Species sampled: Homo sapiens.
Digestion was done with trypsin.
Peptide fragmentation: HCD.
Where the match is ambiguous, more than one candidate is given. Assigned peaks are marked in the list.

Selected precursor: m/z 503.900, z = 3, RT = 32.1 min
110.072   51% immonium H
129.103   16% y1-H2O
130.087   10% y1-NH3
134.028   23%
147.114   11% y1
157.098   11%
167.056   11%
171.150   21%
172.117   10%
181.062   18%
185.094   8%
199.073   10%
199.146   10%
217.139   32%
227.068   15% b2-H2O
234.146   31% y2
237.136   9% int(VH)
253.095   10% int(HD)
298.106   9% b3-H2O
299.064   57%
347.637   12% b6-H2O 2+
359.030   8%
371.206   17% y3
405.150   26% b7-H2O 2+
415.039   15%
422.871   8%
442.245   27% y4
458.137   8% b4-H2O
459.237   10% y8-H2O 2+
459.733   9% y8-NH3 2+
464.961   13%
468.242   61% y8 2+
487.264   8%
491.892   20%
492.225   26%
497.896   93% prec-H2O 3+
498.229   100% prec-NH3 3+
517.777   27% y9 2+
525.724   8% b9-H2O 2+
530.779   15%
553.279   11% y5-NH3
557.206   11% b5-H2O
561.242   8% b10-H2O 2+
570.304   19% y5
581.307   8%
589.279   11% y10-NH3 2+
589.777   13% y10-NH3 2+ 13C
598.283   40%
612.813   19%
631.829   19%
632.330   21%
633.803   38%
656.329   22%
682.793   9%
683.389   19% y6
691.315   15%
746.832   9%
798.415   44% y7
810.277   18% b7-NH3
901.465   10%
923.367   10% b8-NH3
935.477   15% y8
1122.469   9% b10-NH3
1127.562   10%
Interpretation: Q(deam)DAC(cam)VHDLQAHSK
ID confidence: confident
Modified residues: deamidation on Q1 and carbamidomethylation on C4; Elemental formula: C61H96N20O23S; Monoisotopic mass: 1508.6678 Da; Matched intensity: 58%; Protein match: F-box-like/WD repeat-containing protein TBL1Y (TBL1Y, Q9BQ87); Position in protein: 390-402; Species: Homo sapiens; Measured neutral mass: 1508.678 Da; Order taken from the database: Q1-C4